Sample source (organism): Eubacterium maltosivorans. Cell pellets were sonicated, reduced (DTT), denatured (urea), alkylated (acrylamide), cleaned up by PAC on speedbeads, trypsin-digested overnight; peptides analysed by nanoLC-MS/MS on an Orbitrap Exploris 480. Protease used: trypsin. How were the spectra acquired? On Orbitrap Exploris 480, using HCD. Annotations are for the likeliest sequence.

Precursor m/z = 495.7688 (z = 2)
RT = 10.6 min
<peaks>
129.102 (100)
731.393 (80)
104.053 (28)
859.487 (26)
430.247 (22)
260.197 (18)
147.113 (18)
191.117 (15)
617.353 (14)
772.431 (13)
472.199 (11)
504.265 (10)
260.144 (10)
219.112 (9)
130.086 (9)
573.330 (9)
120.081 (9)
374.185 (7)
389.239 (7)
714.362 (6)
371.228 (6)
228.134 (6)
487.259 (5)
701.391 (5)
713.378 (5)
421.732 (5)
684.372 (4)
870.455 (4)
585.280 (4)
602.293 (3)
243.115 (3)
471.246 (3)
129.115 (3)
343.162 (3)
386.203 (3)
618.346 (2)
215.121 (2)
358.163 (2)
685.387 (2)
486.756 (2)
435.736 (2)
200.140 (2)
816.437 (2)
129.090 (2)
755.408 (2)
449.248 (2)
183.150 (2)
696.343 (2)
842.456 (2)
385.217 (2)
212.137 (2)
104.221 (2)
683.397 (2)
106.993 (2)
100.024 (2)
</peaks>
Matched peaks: 147.113 (y1), 260.197 (y2), 389.239 (y3), 504.265 (y4), 617.353 (y5), 731.393 (y6), 859.487 (y7), 430.247 (y7++), 260.144 (b2), 374.185 (b3), 602.293 (b5), 129.102 (y1-H2O), 130.086 (y1-NH3), 371.228 (y3-H2O), 713.378 (y6-H2O), 714.362 (y6-NH3), 842.456 (y7-NH3), 421.732 (y7-NH3++), 243.115 (b2-NH3), 487.259 (precursor-NH3++), 200.140 (internal NL-CO), 228.134 (internal NL), 343.162 (internal NLD), 358.163 (internal LDE), 471.246 (internal LDEL), 104.053 (imm(M))
Call: MKNLDELK
How sure: very strong
Mods: none | Chemical formula: C42H75N11O14S | Theoretical neutral mass: 989.5216 Da | Error: +1.5 ppm | Explained intensity: 77% | Bond coverage: 7 of 7 | Protein's organism: Eubacterium maltosivorans | Measured neutral mass: 989.523 Da